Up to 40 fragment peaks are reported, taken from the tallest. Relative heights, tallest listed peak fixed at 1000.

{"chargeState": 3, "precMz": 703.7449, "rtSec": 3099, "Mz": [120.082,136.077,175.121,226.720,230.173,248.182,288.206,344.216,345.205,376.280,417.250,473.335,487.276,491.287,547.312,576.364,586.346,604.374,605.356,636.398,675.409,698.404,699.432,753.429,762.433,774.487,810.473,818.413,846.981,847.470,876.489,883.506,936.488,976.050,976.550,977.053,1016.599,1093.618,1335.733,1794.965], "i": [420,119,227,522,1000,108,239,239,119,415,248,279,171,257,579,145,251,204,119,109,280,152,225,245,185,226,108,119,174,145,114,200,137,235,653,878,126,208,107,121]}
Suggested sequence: no reliable match

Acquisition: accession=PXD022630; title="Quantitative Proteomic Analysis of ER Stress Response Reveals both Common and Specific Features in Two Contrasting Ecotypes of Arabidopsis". Species of origin: Arabidopsis thaliana. The digestion used trypsin. Acquired on Q Exactive with HCD.